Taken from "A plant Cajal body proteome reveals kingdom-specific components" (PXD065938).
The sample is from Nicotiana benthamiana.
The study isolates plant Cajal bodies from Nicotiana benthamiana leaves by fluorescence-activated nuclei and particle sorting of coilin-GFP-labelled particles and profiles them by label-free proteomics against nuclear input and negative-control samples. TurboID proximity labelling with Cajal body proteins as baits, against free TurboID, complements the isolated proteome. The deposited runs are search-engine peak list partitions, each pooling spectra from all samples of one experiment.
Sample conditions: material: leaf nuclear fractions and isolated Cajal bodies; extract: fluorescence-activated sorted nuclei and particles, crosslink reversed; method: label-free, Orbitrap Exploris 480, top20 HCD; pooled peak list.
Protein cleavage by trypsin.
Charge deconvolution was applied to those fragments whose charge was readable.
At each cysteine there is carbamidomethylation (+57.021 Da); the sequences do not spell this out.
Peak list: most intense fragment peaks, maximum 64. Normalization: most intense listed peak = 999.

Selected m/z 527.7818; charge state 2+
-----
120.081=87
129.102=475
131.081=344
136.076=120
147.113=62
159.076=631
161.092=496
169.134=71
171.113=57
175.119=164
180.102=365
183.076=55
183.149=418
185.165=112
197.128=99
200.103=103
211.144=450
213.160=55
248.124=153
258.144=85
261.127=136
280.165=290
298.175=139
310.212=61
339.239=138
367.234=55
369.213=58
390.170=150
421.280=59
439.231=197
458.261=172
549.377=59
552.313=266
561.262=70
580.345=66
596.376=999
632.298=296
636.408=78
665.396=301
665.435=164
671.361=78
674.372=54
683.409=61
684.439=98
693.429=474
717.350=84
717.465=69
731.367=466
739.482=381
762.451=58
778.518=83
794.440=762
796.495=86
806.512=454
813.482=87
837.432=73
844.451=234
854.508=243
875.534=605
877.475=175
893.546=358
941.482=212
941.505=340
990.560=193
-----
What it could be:
- IM[Oxidation]ELIYTR: 99%
Mods: oxidation on M2
Chemical formula: C47H79N11O14S
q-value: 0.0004
Neutral mass: 1053.549 Da
Residues the ladder does not order: Y6-T7
Peak annotations: 794.44 y6, 665.40 y5, 552.31 y4, 941.48 y7, 439.23 y3, 877.48 y7-CH4SO, 175.12 y1, 390.17 b3, 261.13 b2, 136.08 Imm-Y, 197.13 b2-CH4SO